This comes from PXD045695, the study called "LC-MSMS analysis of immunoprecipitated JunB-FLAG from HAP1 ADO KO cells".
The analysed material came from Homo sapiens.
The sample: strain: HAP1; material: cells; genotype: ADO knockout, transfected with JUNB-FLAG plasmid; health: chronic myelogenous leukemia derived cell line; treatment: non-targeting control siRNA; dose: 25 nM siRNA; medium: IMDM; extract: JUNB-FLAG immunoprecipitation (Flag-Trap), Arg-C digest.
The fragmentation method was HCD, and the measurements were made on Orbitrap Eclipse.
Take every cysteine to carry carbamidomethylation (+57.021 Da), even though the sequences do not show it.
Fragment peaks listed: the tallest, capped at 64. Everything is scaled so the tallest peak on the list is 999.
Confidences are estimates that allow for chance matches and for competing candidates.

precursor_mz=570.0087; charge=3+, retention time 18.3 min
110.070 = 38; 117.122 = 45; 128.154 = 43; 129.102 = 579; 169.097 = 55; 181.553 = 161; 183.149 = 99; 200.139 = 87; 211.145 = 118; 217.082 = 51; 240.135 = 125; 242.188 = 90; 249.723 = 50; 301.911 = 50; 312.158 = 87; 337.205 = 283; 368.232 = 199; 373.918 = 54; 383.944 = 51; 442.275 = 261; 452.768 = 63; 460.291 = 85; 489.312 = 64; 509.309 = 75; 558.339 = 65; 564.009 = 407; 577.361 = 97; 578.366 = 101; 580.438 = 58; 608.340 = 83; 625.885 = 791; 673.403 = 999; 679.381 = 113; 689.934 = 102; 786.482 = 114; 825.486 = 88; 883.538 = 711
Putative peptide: ESLKPAAKPLPSKSVR [secure]
Modified residues: none
Calculated mass: 1707.0043 Da
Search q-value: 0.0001
Organism: Homo sapiens
Observed mass: 1707.004 Da
Stretches of unproven order: E1-S2, A6-K8, P11-S12, K13-R16
Annotated peaks: y4 489.312, y6 673.403, y6 2+ 337.205, y7 786.482, y8 883.538, y8 2+ 442.275, y11 2+ 577.361, y12 2+ 625.885, y13 2+ 689.934, y13 3+ 460.291, b2 217.082, b8 825.486, y5-H2O 558.339, b3-H2O 312.158, b6-H2O 608.340, b7-H2O 679.381, b9-H2O 2+ 452.768, b10-H2O 2+ 509.309, p-H2O 3+ 564.009, internal PA 169.097, internal PL-CO 183.149, internal AK 200.139, internal PL 211.145, internal PAA 240.135, internal LK 242.188, internal KPAA 368.232, internal PAAKPL 578.366